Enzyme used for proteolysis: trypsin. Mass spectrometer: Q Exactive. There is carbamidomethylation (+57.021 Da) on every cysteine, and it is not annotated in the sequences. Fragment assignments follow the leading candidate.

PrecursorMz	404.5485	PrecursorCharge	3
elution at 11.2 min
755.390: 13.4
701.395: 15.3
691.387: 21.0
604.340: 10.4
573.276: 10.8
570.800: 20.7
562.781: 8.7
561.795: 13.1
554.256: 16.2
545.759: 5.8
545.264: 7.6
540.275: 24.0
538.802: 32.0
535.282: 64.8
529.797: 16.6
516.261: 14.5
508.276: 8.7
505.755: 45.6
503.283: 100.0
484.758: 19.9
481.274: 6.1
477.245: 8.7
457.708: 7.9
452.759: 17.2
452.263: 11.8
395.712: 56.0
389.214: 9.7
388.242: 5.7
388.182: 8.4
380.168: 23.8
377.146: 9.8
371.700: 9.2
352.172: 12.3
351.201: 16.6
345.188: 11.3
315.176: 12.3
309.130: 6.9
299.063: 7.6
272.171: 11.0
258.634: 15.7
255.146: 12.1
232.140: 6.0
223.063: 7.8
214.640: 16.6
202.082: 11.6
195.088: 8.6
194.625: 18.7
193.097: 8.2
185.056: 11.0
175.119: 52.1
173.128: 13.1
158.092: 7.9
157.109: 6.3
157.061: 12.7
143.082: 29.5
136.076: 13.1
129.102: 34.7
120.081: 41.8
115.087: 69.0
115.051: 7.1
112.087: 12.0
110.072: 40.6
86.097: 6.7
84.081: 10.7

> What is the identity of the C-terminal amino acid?
Arginine, R.

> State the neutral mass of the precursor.
In daltons, 1210.624, from (m/z − 1.00728) × 3.

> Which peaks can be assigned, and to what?
503.283 (y10-CH4SO²⁺) | 115.087 (a2) | 535.282 (y10²⁺) | 175.119 (y1) | 538.802 (y11-CH4SO²⁺) | 143.082 (b2) | 691.387 (y7-CH4SO) | 570.800 (y11²⁺) | 484.758 (y9²⁺) | 452.759 (y9-CH4SO²⁺) | 258.634 (y4²⁺) | 516.261 (y4) | 755.390 (y7) | 561.795 (y11-H2O²⁺) | 315.176 (internal-TGR) | 255.146 (y2-NH3) | 112.087 (R-NH3 immonium) | 452.263 (y4-CH4SO) | 272.171 (y2) | 158.092 (y1-NH3) | 157.109 (y1-H2O)

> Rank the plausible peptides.
AATGRPAAPM[Oxidation]PR (almost certain)

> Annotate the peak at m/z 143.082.
At m/z 143.082: b2, corresponding to the first 2 residues (AA), charge 1+.

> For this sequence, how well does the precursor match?
Compared with the calculated m/z (404.5486), the error amounts to -0.3 ppm.

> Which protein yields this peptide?
Esterase (FRAAL3585, Q0RJT2), residues 123 to 134.